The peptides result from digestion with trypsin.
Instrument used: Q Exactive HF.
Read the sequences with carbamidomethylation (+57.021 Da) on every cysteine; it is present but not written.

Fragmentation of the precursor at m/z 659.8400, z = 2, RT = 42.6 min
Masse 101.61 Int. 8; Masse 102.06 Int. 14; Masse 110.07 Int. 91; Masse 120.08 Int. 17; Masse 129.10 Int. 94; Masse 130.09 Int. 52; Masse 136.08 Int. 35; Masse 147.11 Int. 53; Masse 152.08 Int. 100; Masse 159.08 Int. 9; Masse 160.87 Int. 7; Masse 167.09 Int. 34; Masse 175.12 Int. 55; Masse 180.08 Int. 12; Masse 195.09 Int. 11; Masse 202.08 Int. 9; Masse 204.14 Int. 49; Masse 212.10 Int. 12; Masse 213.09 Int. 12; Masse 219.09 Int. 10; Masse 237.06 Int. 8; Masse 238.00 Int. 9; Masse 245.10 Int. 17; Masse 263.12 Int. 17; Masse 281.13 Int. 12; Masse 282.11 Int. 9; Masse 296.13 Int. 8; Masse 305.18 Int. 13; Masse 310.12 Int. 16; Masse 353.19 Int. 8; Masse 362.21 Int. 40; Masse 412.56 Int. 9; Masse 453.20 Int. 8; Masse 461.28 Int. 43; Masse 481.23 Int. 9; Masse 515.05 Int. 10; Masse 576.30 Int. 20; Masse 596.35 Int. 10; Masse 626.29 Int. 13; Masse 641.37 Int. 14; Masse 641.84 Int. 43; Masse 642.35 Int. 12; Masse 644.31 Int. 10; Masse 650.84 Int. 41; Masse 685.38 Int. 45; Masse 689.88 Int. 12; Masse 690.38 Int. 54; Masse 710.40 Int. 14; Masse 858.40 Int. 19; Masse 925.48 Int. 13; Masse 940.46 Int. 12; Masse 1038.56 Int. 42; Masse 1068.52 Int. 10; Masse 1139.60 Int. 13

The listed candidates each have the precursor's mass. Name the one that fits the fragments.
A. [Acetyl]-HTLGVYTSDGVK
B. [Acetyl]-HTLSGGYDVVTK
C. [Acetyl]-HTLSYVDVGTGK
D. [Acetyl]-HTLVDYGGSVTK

Final answer: C, [Acetyl]-HTLSYVDVGTGK.

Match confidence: probable, 85%
Ions assigned: 147.11 = y1; 204.14 = y2; 305.18 = y3; 362.21 = y4; 461.28 = y5; 576.30 = y6; 925.48 = y9; 1038.56 = y10; 1139.60 = y11; 180.08 = b1; 281.13 = b2; 481.23 = b4; 644.31 = b5; 858.40 = b7; 129.10 = y1-H2O; 130.09 = y1-NH3; 263.12 = b2-H2O; 626.29 = b5-H2O; 152.08 = a1; 650.84 = precursor-H2O²⁺; 159.08 = GT internal; 110.07 = Imm-H; 136.08 = Imm-Y